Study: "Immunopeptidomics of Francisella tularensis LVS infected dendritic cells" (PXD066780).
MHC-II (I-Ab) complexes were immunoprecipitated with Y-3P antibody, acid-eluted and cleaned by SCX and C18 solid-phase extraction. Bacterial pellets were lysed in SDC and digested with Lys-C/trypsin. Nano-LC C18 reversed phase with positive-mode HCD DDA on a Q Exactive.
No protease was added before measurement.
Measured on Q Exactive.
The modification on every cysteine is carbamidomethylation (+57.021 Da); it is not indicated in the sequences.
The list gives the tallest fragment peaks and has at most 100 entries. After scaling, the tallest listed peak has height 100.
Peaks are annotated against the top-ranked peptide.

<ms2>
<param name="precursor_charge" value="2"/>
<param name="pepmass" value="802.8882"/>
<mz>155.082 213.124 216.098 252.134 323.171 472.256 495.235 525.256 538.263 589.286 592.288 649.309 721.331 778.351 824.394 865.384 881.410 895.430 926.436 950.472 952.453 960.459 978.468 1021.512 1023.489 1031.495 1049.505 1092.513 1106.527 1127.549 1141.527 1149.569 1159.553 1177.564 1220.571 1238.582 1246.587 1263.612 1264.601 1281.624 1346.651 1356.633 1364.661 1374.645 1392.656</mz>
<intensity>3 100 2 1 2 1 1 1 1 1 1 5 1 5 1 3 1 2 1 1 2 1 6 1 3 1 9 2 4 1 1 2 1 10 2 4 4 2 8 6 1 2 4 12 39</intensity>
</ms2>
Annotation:
213.12: y2 +PP
155.08: b2 +GP
252.13: b3 +P
649.31: b6 +PYH
778.35: b7 +E
865.38: b8 +S
978.47: b9 +L
1049.51: b10 +A
525.26: b10^2
1106.53: b11 +G
1177.56: b12 +A
589.29: b12^2
1264.60: b13 +S
1392.66: b14 +Q
323.17: y3-H2O
538.26: y6-H2O
1238.58: y12-H2O
960.46: b9-H2O
1031.50: b10-H2O
1159.55: b12-H2O
1246.59: b13-H2O
1374.65: b14-H2O
950.47: a9
1021.51: a10
1149.57: a12
1364.66: a14
216.10: SQ internal
495.24: PPYH internal
592.29: PPPYH internal
721.33: PPPYHE internal
ID: GPPPYHESLAGASQPP
Probability: 0.99
Formula: C72H105N19O23 | Monoisotopic mass: 1603.7631 Da | Precursor mass error: -0.8 ppm | Matched intensity: 89% | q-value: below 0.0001 | Protein: Protein shisa-5 (Shisa5, Q9D7I0) | Position in protein: 207-222 | Organism: Mus musculus | Measured neutral mass: 1603.762 Da